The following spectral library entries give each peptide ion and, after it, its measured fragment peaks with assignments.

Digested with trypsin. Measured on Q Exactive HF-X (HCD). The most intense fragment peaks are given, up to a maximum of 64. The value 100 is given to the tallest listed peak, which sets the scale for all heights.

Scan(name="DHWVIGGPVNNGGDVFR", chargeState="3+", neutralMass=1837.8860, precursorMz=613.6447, masses=np.array([765.38, 878.42, 650.33, 439.18, 538.25, 253.10, 861.39, 186.13, 764.38, 185.17, 169.14, 120.08, 233.13, 421.26, 446.91, 669.86, 1013.48, 175.12, 593.31, 129.10, 966.48, 370.25, 261.16, 747.35, 549.33, 322.19, 707.38, 814.89, 213.16, 961.49, 1014.51, 708.35, 782.89, 311.18, 136.08, 500.30, 844.37, 157.14, 621.33, 147.11, 369.19, 143.12, 977.49, 115.09, 570.34, 762.42, 421.16, 199.18, 537.78, 402.25, 539.80, 169.10, 761.92, 141.10, 197.13, 214.12, 988.46, 960.46, 536.29, 185.13, 328.19, 520.75, 155.08, 173.13]), heights=np.array([100, 53, 47, 44, 37, 30, 30, 30, 28, 27, 25, 24, 24, 21, 21, 18, 18, 17, 17, 16, 14, 13, 13, 13, 12, 11, 11, 11, 10, 10, 10, 9, 9, 9, 9, 9, 9, 9, 9, 8, 8, 8, 8, 8, 8, 7, 7, 7, 7, 7, 7, 7, 7, 7, 7, 7, 6, 6, 6, 6, 6, 6, 6, 6]), assignment=["b7", "y8", "y6", "b3", "b4", "b2", "y8-NH3", "VN-CO internal", "y7", "VI-CO internal", "PV-CO internal", "Imm-F", "", "y3", "", "", "", "y1", "y5", "", "", "", "", "", "", "y2", "", "", "VI internal", "b9", "", "b6", "", "PVN internal", "", "", "", "", "", "", "", "", "y9", "", "", "", "b3-H2O", "", "y10^2", "", "", "", "", "", "PV internal", "VN internal", "", "y9-NH3", "y4", "", "", "", "GP internal", ""])
Probability correct: 0.99

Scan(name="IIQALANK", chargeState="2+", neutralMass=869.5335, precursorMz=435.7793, masses=np.array([199.18, 129.10, 644.38, 627.36, 175.12, 516.32, 147.11, 773.46, 332.20, 110.07, 628.39, 227.18, 261.16, 130.09, 120.08, 658.43, 757.47, 136.08, 445.28, 626.37, 313.69, 313.19, 213.09, 101.07, 743.47, 143.12, 427.78, 547.32, 296.16, 342.14, 529.39, 610.30, 226.12, 185.09, 416.30, 491.26, 260.20, 169.14, 200.11, 242.15, 233.17, 778.42, 217.14, 384.23, 244.13, 157.14, 612.38, 419.21, 273.04, 249.16, 185.13, 379.24, 113.07, 357.25, 297.16, 371.25, 498.27, 458.24, 343.08, 251.15, 378.75, 679.38, 372.24, 171.12]), heights=np.array([100, 61, 45, 36, 31, 29, 28, 28, 23, 19, 19, 17, 17, 17, 17, 16, 15, 14, 14, 14, 13, 13, 12, 11, 10, 10, 10, 9, 8, 8, 7, 7, 7, 7, 7, 7, 7, 6, 6, 6, 6, 6, 6, 6, 6, 6, 6, 6, 5, 5, 5, 5, 5, 5, 5, 4, 4, 4, 4, 4, 4, 4, 4, 4]), assignment=["a2", "y1-H2O", "y6", "y6-NH3", "", "y5", "y1", "", "y3", "", "", "b2", "y2", "y1-NH3", "", "", "y7", "", "y4", "", "", "IQA internal", "", "Imm-Q", "", "", "", "", "", "", "", "", "", "", "", "", "", "", "QA internal", "IQ internal", "", "", "", "QALA internal", "y2-NH3", "AL-CO internal", "", "", "", "", "AL internal", "y7^2", "", "", "", "", "", "", "", "", "", "", "", ""])
Probability correct: 0.99

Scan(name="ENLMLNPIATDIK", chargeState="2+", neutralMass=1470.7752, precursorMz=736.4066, masses=np.array([757.46, 244.10, 357.18, 871.50, 984.58, 339.17, 460.23, 297.16, 1115.63, 226.09, 394.22, 391.20, 136.08, 133.09, 855.52, 547.32, 120.08, 311.18, 228.14, 470.21, 147.11, 476.28, 393.23, 175.12, 278.12, 498.26, 201.13, 719.33, 260.20, 346.18, 510.26, 129.10, 359.18, 229.12, 235.11, 102.06, 432.23, 1052.54, 250.12, 956.57, 395.23, 286.14, 488.22, 734.35, 245.13, 173.06, 104.05, 718.35, 1228.72, 612.31, 509.26, 415.21, 395.19, 211.15, 199.07, 217.14, 183.15, 508.26, 216.10, 130.09, 177.11, 325.19, 249.16, 207.12]), heights=np.array([100, 86, 73, 66, 59, 57, 40, 34, 33, 32, 32, 29, 28, 27, 27, 27, 26, 26, 26, 23, 22, 21, 21, 21, 20, 20, 20, 20, 19, 17, 16, 16, 13, 13, 13, 13, 13, 13, 13, 13, 12, 12, 12, 12, 12, 12, 11, 11, 11, 11, 11, 11, 10, 10, 10, 9, 9, 9, 9, 8, 8, 8, 8, 8]), assignment=["y7", "b2", "b3", "y8", "y9", "b3-H2O", "a4", "", "y10", "b2-H2O", "", "", "", "", "", "y5", "", "", "NL internal", "b4-H2O", "y1", "y4", "", "", "", "PIATD internal", "DI-CO internal", "", "y2", "", "", "y1-H2O", "NLM internal", "DI internal", "", "a1", "", "", "", "", "", "", "b4", "", "LM internal", "", "Imm-M", "", "y11", "", "", "", "", "PI internal", "", "LM-CO internal", "PI-CO internal", "", "a2", "y1-NH3", "", "LNP internal", "", ""])
Probability correct: 0.99

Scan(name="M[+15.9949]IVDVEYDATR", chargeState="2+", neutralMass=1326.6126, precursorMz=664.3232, masses=np.array([233.13, 1067.51, 317.22, 490.27, 968.44, 446.27, 261.13, 405.18, 110.07, 360.20, 754.35, 518.27, 169.14, 853.42, 1003.55, 324.15, 696.86, 147.11, 841.42, 129.10, 219.12, 175.12, 296.16, 260.20, 625.30, 120.08, 646.37, 517.30, 347.21, 1190.61, 371.20, 428.26, 215.14, 348.16, 475.23, 1189.62, 473.25, 562.79, 632.32, 875.49, 887.47, 227.18, 197.13, 287.18, 171.08, 136.08, 284.16, 648.36, 258.11, 248.16, 389.22, 263.14, 911.47, 235.15, 143.12, 187.07, 500.26, 429.22, 141.10, 300.16, 191.12, 761.46, 296.20, 416.22]), heights=np.array([100, 66, 64, 57, 55, 42, 39, 35, 26, 26, 26, 26, 22, 22, 22, 20, 20, 19, 18, 18, 16, 16, 16, 16, 15, 15, 15, 14, 13, 13, 11, 11, 10, 10, 10, 9, 9, 9, 9, 8, 8, 8, 7, 7, 7, 7, 7, 7, 7, 6, 6, 6, 6, 6, 6, 6, 6, 5, 5, 5, 5, 5, 5, 5]), assignment=["a2", "y9", "", "", "y8", "", "b2", "", "", "b3", "y6", "", "", "y7", "", "", "", "", "", "", "", "y1", "", "", "y5", "", "", "", "y3", "", "", "", "", "", "b4", "", "", "", "p-CH4SO^2", "", "", "", "b2-CH4SO", "", "", "Imm-Y", "", "", "", "", "", "", "", "", "", "", "", "", "", "", "", "", "b3-CH4SO", ""])
Probability correct: 0.99